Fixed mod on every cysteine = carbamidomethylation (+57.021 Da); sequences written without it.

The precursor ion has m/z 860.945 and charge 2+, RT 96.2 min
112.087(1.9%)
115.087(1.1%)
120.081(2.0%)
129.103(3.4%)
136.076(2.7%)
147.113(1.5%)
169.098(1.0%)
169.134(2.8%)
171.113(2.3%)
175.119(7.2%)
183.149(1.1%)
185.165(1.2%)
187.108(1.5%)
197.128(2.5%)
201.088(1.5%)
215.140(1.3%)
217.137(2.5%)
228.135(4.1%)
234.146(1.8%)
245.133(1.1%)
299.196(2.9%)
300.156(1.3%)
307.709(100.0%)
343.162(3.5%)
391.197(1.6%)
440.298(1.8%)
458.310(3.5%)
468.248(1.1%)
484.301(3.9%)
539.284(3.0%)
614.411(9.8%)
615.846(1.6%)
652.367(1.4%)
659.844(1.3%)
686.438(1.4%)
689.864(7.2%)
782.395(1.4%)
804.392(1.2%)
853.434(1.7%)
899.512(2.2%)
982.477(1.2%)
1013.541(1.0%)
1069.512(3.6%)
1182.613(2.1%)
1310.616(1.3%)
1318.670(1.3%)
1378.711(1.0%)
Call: IGGDPVLSEAGEKYASK [high]
Chemical formula: C75H121N19O27
Monoisotopic mass: 1719.8679 Da
Explained intensity: 21%
Bond coverage: 12 of 16
Observed mass: 1719.875 Da
Residues whose order the peaks leave open: P5-V6, G11-K13, Y14-A15
Fragment matches: 129.103 is y1-H2O, 136.076 is imm. Y, 147.113 is y1, 171.113 is b2, 228.135 is b3, 234.146 is y2, 343.162 is b4, 468.248 is y4, 539.284 is b6, 652.367 is b7, 689.864 is y13²⁺, 782.395 is y7, 804.392 is y16²⁺, 853.434 is y8, 982.477 is y9, 1069.512 is y10, 1182.613 is y11, 1378.711 is y13

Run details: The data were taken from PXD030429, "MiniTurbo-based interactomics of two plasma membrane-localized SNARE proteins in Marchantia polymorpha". The sample was prepared from Marchantia polymorpha. The study sets up miniTurbo-based proximity biotin labelling in the liverwort Marchantia polymorpha, using the plasma membrane SNARE proteins MpSYP12A and MpSYP13B as baits. Streptavidin pulldowns are compared with a Myc co-immunoprecipitation approach to identify candidate interactors of each SNARE. The digest was prepared with trypsin. Precursors were fragmented using HCD; instrument: Q Exactive.